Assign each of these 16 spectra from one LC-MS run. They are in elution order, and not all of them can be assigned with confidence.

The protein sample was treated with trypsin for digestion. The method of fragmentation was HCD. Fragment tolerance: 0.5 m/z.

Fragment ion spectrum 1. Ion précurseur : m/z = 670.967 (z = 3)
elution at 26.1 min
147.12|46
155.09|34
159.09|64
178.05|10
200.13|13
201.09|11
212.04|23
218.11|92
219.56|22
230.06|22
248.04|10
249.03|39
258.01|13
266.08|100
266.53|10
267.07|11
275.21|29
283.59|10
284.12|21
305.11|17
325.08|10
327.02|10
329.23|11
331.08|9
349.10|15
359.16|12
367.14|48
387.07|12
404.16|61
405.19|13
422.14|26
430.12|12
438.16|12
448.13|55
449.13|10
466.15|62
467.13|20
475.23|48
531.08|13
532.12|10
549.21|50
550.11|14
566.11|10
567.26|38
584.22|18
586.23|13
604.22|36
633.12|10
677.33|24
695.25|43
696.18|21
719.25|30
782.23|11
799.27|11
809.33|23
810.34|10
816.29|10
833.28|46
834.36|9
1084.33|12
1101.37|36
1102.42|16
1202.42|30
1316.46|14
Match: HQTVTQNTNGN[-17.0265]NDEAWAK
Estimated probability: 0.30
Not ruled out: HQTVTQNTN[-17.0265]GNNDEAWAK (confidence 0.30); HQTVTQNTNGNN[-17.0265]DEAWAK (confidence 0.10)
The doubt is over which residue is modified.
Peaks accounted for, taking the likeliest candidate: b2 = 266.08; y2 = 218.11; imm(W) = 159.09; b4 = 466.15; y3 = 404.16; b4-H2O = 448.13; b5-H2O = 549.21; b3 = 367.14; y4 = 475.23; y7 = 833.28; y1 = 147.12; b6 = 695.25; b2-NH3 = 249.03; b5 = 567.26; y5 = 604.22; y10 = 1101.37; y11 = 1202.42; y6 = 719.25; b6-H2O = 677.33; b7 = 809.33; b5++ = 284.12; b6 13C = 696.18; b4 13C = 467.13; y10 13C = 1102.42; b3-H2O = 349.10; b5-H2O 13C = 550.11; y12 = 1316.46; y5-H2O = 586.23; y2-H2O = 200.13; a4 = 438.16; y10-NH3 = 1084.33; b2-H2O = 248.04; b7 13C = 810.34; y7-NH3 = 816.29; y7 13C = 834.36

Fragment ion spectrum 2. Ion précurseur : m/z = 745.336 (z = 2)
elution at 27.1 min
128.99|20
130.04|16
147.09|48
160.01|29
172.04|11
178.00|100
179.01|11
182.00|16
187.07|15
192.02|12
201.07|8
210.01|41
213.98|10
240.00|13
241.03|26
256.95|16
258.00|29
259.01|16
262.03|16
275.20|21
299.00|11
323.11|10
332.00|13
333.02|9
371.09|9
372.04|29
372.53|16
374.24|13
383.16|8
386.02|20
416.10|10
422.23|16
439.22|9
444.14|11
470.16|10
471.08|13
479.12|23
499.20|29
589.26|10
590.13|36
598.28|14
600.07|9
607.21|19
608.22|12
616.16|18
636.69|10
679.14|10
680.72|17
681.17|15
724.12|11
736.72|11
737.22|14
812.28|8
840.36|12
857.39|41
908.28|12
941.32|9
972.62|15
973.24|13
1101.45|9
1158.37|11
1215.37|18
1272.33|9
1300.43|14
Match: [+43.0058]-SSGGGEDIHQGFQK
Estimated probability: 0.85
Not ruled out: none in contention
PTMs: carbamylation on the N-terminus
Intensity explained: 34%
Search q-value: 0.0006
Peaks accounted for: y1 = 147.09; y7 = 857.39; y5-NH3 = 590.13; y2-NH3 or b3-NH3 = 258.00; y4 = 479.12; y2 = 275.20; y1-H2O = 128.99; y5 = 607.21; b12 or y11 = 1215.37; y3 = 422.23; b3-H2O or y2-H2O = 256.95; y8 = 972.62; b4 = 332.00; y7-NH3 = 840.36; y10 = 1158.37; y5-H2O = 589.26; y12++ = 636.69; y9 = 1101.45; b5-H2O = 371.09

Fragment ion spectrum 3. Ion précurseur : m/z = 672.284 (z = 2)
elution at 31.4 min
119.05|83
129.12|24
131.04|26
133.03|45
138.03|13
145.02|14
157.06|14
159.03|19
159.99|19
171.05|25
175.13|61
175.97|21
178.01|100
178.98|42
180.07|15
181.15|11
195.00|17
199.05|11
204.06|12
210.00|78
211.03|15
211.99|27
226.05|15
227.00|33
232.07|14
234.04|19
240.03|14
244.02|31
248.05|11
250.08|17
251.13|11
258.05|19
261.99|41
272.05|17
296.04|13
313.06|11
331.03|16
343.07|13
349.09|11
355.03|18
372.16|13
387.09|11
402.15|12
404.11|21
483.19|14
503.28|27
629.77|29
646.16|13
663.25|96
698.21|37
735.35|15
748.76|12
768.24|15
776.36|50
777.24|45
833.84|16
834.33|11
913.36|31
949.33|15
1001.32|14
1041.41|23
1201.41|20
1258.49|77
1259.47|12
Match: RTC[+57.0215]C[+57.0215]C[+57.0215]TTTAGR
Estimated probability: 0.40
Not ruled out: [+43.0058]-DIASDTSGDYEK (confidence 0.20)
More than one sequence is compatible with the scan.
Peaks accounted for, taking the likeliest candidate: precursor-H2O++ = 663.25; y1 = 175.13; a1 = 129.12; b8 = 1041.41; y4 = 404.11; b2 = 258.05; b2-H2O = 240.03; y1-H2O = 157.06; y2 = 232.07

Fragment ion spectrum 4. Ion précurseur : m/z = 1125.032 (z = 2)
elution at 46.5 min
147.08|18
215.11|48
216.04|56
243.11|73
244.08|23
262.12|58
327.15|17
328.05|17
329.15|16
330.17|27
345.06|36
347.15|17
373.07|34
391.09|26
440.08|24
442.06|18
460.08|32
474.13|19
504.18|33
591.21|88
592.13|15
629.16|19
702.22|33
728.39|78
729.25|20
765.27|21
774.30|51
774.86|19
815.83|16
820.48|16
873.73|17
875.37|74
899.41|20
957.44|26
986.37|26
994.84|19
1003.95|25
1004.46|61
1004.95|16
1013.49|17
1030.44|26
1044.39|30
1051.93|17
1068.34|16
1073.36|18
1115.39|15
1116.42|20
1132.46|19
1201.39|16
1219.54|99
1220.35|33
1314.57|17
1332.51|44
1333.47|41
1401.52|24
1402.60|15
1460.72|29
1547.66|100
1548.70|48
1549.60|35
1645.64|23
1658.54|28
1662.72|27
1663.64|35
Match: IESQEN[+0.9840]SKLSQEFHSLEDK
Estimated probability: 0.98
Not ruled out: none in contention
PTMs: deamidation on N6
Intensity explained: 68%
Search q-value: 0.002
Peaks accounted for: y13 = 1547.66; y10 = 1219.54; y5 = 591.21; y6 = 728.39; y7 = 875.37; b2 = 243.11; y8 = 1004.46; y2 = 262.12; y13++ = 774.30; a2 = 215.11; y13 13C = 1548.70; y11 = 1332.51; y11 13C = 1333.47; y14 13C = 1663.64; b6 = 702.22; y10 13C = 1220.35; y4 = 504.18; y12 = 1460.72; y14 = 1662.72; b3 = 330.17; y8-H2O = 986.37; y3 = 391.09; b9 = 1030.44; y17++ = 1003.95; b4-H2O = 440.08; y14-NH3 = 1645.64; y6 13C = 729.25; b8-H2O = 899.41; y9 = 1132.46; y1 = 147.08; b9-NH3 = 1013.49; b18++ = 1051.93; y11-H2O = 1314.57; y18++ = 1068.34; y5 13C = 592.13

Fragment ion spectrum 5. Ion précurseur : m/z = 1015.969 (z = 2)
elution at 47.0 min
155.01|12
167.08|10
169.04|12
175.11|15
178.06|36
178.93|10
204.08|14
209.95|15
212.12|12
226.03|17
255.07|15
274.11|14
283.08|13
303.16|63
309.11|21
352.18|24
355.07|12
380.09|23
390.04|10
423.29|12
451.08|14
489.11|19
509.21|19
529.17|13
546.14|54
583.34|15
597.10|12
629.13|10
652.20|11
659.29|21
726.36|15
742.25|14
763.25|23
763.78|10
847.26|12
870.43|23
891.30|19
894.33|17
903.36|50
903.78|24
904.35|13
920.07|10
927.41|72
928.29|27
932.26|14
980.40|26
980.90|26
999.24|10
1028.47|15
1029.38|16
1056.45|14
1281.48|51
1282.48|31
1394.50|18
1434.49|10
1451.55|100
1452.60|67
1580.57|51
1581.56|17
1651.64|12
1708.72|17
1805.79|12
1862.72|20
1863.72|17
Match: APGPGAEGLD[-18.0106]GAEGPNLGPC[+57.0215]GR
Estimated probability: 0.85
Not ruled out: none in contention
PTMs: dehydration on D10 and carbamidomethylation on C20
Intensity explained: 64%
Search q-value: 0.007
Peaks accounted for: y15 = 1451.55; y9 = 927.41; y15 13C = 1452.60; y5 = 546.14; y13 = 1281.48; y16 = 1580.57; y19++ = 903.36; y13 13C = 1282.48; y9 13C = 928.29; y21++ = 980.40; a5 = 352.18; y8 = 870.43; b5 = 380.09; y6 = 659.29; y20 = 1862.72; y4 = 489.11; y14 = 1394.50; y19-H2O++ = 894.33; y18 = 1708.72; y20 13C = 1863.72; y16 13C = 1581.56; b3 = 226.03; y1 = 175.11; y15++ = 726.36; b6 = 451.08; y10 = 1056.45; b11 = 904.35; y5-NH3 = 529.17; y17 = 1651.64; b2 = 169.04; b10 = 847.26; y19 = 1805.79; y15-NH3 = 1434.49

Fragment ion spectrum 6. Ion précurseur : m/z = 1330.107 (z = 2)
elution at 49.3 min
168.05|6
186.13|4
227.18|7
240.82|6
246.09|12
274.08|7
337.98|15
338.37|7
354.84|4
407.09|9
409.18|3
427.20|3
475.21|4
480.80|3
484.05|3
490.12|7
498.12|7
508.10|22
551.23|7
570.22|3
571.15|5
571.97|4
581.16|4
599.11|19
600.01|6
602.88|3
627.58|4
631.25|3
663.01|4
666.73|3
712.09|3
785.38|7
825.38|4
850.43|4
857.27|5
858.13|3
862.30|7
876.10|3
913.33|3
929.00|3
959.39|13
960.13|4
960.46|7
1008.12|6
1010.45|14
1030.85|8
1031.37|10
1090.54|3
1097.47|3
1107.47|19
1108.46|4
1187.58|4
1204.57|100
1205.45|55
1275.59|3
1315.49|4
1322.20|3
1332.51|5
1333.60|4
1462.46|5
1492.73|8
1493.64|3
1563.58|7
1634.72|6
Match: C[+39.9949]PPC[+57.0215]TPESLAAC[+57.0215]KPPPGAAAGPAGDAR
Estimated probability: 0.75
Not ruled out: none in contention
Peaks accounted for: y14 = 1204.57; y14 13C = 1205.45; b5 = 599.11; y13 = 1107.47; b3 = 337.98; y12 = 1010.45; y2 = 246.09; y22++ = 1031.37; y16 = 1492.73; b4 = 498.12; y9 = 785.38; y18 = 1634.72; b5 13C = 600.01; a5 = 571.15; y13 13C = 1108.46; y14-NH3 = 1187.58; b5-H2O = 581.16; y16 13C = 1493.64; y11 = 913.33; y13-NH3 = 1090.54; y14++ = 602.88

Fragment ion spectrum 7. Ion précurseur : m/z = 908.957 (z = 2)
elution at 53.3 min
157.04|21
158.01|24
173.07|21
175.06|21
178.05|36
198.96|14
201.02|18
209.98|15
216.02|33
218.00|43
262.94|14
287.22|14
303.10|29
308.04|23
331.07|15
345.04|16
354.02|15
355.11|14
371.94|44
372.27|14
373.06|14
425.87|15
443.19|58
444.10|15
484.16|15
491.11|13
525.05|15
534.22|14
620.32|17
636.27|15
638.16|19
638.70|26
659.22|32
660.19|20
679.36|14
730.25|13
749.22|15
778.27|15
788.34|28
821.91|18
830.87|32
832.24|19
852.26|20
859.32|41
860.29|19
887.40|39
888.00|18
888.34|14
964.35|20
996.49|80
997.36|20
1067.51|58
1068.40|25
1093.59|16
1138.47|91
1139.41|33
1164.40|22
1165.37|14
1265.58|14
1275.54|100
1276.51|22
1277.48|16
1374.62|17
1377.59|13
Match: [+43.0058]-ISQAVHAAHAEINEAGR
Estimated probability: 0.80
Not ruled out: none in contention
Peaks accounted for: y12 = 1275.54; y11 = 1138.47; y9 = 996.49; b4 = 443.19; y10 = 1067.51; b3 = 371.94; y8 = 859.32; a2 = 216.02; y11 13C = 1139.41; y6 = 659.22; y16++ = 830.87; y3 = 303.10; y7 = 788.34; y10 13C = 1068.40; y1-NH3 = 158.01; y12 13C = 1276.51; y1 = 175.06; b1 = 157.04; y9 13C = 997.36; y8 13C = 860.29; y12++ = 638.16; b16++ or y16-H2O++ = 821.91; y13 = 1374.62; b12++ = 636.27; b4 13C = 444.10; b3-H2O = 354.02; b6 = 679.36; y10++ = 534.22

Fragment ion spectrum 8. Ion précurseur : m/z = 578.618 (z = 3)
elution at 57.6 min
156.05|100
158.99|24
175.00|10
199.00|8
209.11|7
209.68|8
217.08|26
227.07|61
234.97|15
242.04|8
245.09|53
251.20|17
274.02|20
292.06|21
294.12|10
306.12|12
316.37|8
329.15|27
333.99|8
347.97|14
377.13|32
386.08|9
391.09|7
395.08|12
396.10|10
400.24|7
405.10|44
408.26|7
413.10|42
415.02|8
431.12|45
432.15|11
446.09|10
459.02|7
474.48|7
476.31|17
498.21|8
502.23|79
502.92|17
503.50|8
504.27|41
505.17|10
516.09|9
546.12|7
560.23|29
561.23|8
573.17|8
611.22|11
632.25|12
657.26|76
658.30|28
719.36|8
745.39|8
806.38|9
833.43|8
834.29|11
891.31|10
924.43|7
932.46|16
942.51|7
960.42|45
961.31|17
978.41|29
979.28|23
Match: GPHLVQSDGSVPFWAH
Estimated probability: 0.99
Not ruled out: none in contention
PTMs: none
Intensity explained: 54%
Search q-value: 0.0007
Peptide ends: one end was not made by the enzyme
Peaks accounted for: y1 = 156.05; y5 = 657.26; y2 = 227.07; b10-H2O = 960.42; b4 = 405.10; y3 = 413.10; b5 = 504.27; b10 = 978.41; y4 = 560.23; y5 13C = 658.30; y5++ = 329.15; imm(W) = 158.99; b3 = 292.06; b3-H2O = 274.02; b10-H2O 13C = 961.31; b6 = 632.25; b8 = 834.29; b5 13C = 505.17; b9 = 891.31; b9++ = 446.09; y4 13C = 561.23; b14-H2O++ = 745.39; b7 = 719.36; y2-H2O = 209.11

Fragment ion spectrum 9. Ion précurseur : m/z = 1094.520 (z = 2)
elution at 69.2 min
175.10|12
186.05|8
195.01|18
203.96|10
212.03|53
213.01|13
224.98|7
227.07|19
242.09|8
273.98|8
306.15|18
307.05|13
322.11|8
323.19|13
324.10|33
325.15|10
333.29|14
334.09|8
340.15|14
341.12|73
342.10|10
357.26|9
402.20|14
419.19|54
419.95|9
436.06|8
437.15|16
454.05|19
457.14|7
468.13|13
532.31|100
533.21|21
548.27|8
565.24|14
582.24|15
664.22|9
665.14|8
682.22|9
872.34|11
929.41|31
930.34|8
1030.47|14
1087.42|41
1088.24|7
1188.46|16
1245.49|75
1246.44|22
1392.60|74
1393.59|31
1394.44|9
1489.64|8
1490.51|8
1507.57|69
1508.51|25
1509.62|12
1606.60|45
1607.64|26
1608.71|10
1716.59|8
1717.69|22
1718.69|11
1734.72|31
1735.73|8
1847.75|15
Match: NPELQVDFGTGTGEGGD[-18.0106]IPFR
Estimated probability: 0.85
Not ruled out: none in contention
PTMs: dehydration on D17
Intensity explained: 80%
Peaks accounted for: y4 = 532.31; y13 = 1245.49; y14 = 1392.60; b3 = 341.12; y15 = 1507.57; y3 = 419.19; b2 = 212.03; y16 = 1606.60; y11 = 1087.42; b3-NH3 = 324.10; y9 = 929.41; y17 = 1734.72; y14 13C = 1393.59; y16 13C = 1607.64; y15 13C = 1508.51; y17-NH3 = 1717.69; y13 13C = 1246.44; y4 13C = 533.21; b4 = 454.05; b2-NH3 = 195.01; y12 = 1188.46; b4-NH3 = 437.15; y18 = 1847.75; b5 = 582.24; b5-NH3 = 565.24; y10 = 1030.47; y3-NH3 = 402.20; b3-H2O = 323.19; y1 = 175.10; y17-NH3 13C = 1718.69; y8 = 872.34; b6-NH3 = 664.22; y17 13C = 1735.73; y2 = 322.11; y15-H2O = 1489.64; y9 13C = 930.34; b4-H2O = 436.06; y17-H2O = 1716.59; y11 13C = 1088.24

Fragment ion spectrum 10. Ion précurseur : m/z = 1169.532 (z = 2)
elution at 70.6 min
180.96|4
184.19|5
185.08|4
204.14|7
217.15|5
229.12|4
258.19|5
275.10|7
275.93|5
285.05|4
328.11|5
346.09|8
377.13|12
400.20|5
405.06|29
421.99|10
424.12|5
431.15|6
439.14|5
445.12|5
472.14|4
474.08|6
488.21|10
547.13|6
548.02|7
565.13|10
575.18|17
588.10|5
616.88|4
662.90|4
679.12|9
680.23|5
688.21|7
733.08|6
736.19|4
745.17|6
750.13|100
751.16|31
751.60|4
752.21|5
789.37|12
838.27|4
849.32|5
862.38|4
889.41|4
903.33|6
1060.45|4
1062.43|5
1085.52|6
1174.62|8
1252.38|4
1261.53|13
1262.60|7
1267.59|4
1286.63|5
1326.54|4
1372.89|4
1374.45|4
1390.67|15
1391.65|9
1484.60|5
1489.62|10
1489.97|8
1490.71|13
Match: C[+39.9949]NFC[+57.0215]NAVVESNGTLTLSHFGK
Estimated probability: 0.75
Not ruled out: none in contention
Peaks accounted for: b6 = 750.13; b6 13C = 751.16; b3 = 405.06; y5 = 575.18; y13 = 1390.67; y12 = 1261.53; a3 = 377.13; y7 = 789.37; b4 = 565.13; y14 = 1489.62; y4 = 488.21; b5 = 679.12; y13 13C = 1391.65; y11 = 1174.62; y2 = 204.14; b4-NH3 = 548.02; y6 = 688.21; y12 13C = 1262.60; b6-NH3 = 733.08; b4-H2O = 547.13; b2 = 258.19; b5 13C = 680.23; b7 = 849.32

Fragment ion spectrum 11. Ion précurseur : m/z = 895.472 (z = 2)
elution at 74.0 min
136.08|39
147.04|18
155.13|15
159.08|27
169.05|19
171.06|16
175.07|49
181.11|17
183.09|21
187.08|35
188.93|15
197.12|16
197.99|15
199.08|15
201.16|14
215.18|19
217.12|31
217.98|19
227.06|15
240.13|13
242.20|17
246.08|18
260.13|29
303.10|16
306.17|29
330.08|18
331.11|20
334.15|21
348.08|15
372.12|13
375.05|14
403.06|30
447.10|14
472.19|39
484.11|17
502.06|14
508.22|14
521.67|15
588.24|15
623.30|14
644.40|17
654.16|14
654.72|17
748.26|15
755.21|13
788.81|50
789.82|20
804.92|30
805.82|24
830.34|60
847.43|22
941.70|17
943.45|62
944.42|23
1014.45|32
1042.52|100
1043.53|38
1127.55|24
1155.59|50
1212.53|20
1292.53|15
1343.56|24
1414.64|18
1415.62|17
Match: [+43.0058]-MLDVRGDIVLTSVDTL
Estimated probability: 0.90
Not ruled out: none in contention
PTMs: carbamylation on the N-terminus
Intensity explained: 44%
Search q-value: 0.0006
Peaks accounted for: b9 = 1042.52; b8 = 943.45; b7 = 830.34; b10 = 1155.59; b1 = 175.07; b8++ = 472.19; b9 13C = 1043.53; b3 = 403.06; a2 = 260.13; b12 = 1343.56; a10 = 1127.55; b8 13C = 944.42; y8 = 847.43; y3-NH3 = 331.11; a1 = 147.04; b4-H2O = 484.11; y3 = 348.08; y7 = 748.26; a3 = 375.05; b4 = 502.06; y4 = 447.10

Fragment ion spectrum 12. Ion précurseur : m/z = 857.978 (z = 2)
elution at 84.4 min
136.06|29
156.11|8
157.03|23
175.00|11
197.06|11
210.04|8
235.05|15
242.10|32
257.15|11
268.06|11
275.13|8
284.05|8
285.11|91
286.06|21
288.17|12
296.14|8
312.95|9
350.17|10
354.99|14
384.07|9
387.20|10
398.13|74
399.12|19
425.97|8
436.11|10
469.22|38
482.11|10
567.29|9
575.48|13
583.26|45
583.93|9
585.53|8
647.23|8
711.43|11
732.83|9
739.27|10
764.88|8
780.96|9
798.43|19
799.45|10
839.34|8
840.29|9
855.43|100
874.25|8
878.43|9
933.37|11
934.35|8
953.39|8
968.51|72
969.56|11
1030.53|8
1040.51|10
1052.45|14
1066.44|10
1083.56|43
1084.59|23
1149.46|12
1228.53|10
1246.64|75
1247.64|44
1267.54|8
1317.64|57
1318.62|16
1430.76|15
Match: [+43.0058]-LQLAYDLGSQPVVLR
Estimated probability: 0.90
Not ruled out: none in contention
PTMs: carbamylation on the N-terminus
Intensity explained: 68%
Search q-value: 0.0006
Peaks accounted for: y8 = 855.43; b2 = 285.11; y11 = 1246.64; b3 = 398.13; y9 = 968.51; y12 = 1317.64; y5 = 583.26; y11 13C = 1247.64; y10 = 1083.56; b4 = 469.22; imm(Y) = 136.06; b1 = 157.03; y10 13C = 1084.59; b3 13C = 399.12; y7 = 798.43; y12 13C = 1318.62; y13 = 1430.76; y2 = 288.17; b2-NH3 = 268.06; y9 13C = 969.56; y6 = 711.43; a2 = 257.15; y1 = 175.00; y3 = 387.20; y7 13C = 799.45

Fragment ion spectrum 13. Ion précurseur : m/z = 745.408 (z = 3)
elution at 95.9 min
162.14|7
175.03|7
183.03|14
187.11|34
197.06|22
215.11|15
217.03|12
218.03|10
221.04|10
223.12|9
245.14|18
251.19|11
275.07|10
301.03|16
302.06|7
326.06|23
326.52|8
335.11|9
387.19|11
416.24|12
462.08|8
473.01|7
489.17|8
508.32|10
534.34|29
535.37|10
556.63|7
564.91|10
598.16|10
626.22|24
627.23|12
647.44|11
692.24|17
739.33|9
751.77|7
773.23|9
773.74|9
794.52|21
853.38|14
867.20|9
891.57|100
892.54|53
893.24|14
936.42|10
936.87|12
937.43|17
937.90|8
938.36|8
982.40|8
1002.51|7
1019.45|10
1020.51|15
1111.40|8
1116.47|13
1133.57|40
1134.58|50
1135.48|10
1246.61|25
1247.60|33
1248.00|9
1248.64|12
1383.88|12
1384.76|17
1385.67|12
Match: LTFPLDYHLNQPFIFVLR as its M+1 isotope
Estimated probability: 0.80
Not ruled out: none in contention
Peaks accounted for: y7 = 891.57; y7 13C = 892.54; y9 = 1133.57; a2 = 187.11; y4 = 534.34; y10 = 1246.61; b2-H2O = 197.06; y6 = 794.52; y11++ = 692.24; b2 = 215.11; y15++ = 936.87; y11 = 1383.88; y5 = 647.44; y3 = 387.19; y4 13C = 535.37; y8 = 1019.45; precursor-H2O+++ = 739.33; y11+++ = 462.08; y1 = 175.03; y8-NH3 = 1002.51

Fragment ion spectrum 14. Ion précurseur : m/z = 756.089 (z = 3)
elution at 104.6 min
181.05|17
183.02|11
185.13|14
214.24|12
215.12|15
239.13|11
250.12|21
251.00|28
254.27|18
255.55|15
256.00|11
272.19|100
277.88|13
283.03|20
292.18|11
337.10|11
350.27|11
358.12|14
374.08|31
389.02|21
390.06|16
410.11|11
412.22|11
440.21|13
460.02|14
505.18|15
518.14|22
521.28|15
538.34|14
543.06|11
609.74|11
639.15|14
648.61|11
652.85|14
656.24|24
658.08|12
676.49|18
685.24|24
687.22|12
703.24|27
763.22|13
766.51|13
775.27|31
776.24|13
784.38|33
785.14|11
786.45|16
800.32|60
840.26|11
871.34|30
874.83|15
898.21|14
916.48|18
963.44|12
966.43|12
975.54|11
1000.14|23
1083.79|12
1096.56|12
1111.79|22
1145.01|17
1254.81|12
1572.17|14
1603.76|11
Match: [+43.0058]-VLSSLQTIQGLLVAPGGAGSQAR
Estimated probability: 0.40
Not ruled out: none in contention
Peaks accounted for: b5++ = 272.19; y9 = 800.32; y3 = 374.08; y10 = 871.34; y8 = 703.24; y8-H2O = 685.24; y5 = 518.14; b18++ = 874.83; b2 = 256.00; b4-H2O = 412.22

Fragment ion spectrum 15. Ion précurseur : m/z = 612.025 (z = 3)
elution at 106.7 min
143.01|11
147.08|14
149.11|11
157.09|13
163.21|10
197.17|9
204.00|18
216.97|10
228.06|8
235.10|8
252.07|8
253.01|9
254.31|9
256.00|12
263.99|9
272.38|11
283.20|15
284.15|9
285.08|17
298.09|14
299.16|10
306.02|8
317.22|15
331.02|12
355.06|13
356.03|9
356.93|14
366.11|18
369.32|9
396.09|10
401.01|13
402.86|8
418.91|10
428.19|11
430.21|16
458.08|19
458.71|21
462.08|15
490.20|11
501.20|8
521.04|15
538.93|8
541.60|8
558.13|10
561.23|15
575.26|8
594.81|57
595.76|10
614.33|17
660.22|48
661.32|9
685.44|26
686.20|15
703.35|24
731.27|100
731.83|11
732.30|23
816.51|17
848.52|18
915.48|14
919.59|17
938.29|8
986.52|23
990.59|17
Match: [+43.0058]-RPYTVAIAAYALALLGK
Estimated probability: 0.75
Not ruled out: none in contention
Peaks accounted for: b6 = 731.27; b5 = 660.22; y7 = 685.44; a6 or b13++ = 703.35; b9 = 986.52; b8++ = 458.71; y8 = 848.52; y2 = 204.00; y6 = 614.33; y9 = 919.59; y10 = 990.59; y4 = 430.21; y3 = 317.22; b4 = 561.23; y1 = 147.08; b8 = 915.48; b2++ = 149.11; b5 13C = 661.32; b10++ = 575.26; y5 = 501.20

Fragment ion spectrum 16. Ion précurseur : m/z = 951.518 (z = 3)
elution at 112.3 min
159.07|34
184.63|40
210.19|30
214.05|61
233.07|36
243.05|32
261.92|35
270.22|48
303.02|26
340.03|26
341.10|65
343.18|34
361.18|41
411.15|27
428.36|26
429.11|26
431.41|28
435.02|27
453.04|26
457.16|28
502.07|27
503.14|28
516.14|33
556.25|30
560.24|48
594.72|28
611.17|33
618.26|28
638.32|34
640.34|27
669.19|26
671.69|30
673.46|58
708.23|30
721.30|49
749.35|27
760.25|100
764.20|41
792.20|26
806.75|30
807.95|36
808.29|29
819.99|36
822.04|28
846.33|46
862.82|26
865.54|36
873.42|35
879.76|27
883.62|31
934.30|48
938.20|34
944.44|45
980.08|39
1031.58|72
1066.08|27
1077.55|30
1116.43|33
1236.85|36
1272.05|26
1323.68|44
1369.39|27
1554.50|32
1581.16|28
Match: GESPTANVLLSPLSVATALSALSLGAEQR
Estimated probability: 0.90
Not ruled out: none in contention
PTMs: none
Intensity explained: 21%
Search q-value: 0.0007
Peptide ends: one end was not made by the enzyme
Peaks accounted for: y7 = 760.25; y10 = 1031.58; y6 = 673.46; y5 = 560.24; y9 = 944.44; y8 = 873.42; a2 = 159.07; y4 = 503.14; b7-NH3 or b13++ = 640.34; y2 = 303.02